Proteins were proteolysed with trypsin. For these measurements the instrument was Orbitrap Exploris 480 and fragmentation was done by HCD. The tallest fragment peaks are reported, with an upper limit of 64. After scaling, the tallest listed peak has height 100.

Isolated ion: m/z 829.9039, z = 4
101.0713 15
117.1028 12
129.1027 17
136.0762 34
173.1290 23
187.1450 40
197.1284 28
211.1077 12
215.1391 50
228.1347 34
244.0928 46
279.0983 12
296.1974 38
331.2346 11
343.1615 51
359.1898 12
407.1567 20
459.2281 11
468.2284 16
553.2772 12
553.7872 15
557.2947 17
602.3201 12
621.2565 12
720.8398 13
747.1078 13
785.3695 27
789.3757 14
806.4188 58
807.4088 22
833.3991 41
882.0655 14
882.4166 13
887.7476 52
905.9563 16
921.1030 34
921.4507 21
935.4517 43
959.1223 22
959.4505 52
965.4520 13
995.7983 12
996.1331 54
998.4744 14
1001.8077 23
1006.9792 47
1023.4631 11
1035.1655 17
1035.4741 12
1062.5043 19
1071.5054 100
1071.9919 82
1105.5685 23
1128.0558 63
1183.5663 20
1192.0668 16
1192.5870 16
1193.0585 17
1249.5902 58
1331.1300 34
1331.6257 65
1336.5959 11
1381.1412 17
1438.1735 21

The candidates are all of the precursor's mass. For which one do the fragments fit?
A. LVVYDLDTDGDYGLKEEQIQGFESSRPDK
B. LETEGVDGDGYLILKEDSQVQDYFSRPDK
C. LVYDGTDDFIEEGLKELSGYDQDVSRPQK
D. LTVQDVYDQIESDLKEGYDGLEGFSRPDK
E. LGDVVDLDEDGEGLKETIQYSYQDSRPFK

Select D (LTVQDVYDQIESDLKEGYDGLEGFSRPDK). b and y ions with a match: 4 for A, 4 for B, 1 for C, 24 for D and 1 for E.

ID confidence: confident
Annotation:
imm Q	101.0713
y1-H2O	129.1027
imm Y	136.0762
a2	187.1450
b2-H2O	197.1284
b2	215.1391
int(VQ)	228.1347
int(QD)	244.0928
int(YD)	279.0983
b3-H2O	296.1974
int(VQD)	343.1615
y3	359.1898
int(YDQ)	407.1567
y8-H2O 2+	459.2281
y8 2+	468.2284
y10 2+	553.2772
b5	557.2947
y5	602.3201
y13 2+	720.8398
y14 2+	785.3695
y7-NH3	789.3757
y7	806.4188
y22 3+	833.3991
y23 3+	887.7476
y16 2+	905.9563
y8	935.4517
y25 3+	959.1223
y25 3+ iso1	959.4505
y18-NH3 2+	998.4744
y26 3+	1001.8077
y18 2+	1006.9792
b9	1062.5043
y19 2+	1071.5054
y10	1105.5685
y20 2+	1128.0558
y21-NH3 2+	1183.5663
y21 2+	1192.0668
y22 2+	1249.5902
y23 2+	1331.1300
y23 2+ iso1	1331.6257
y25 2+	1438.1735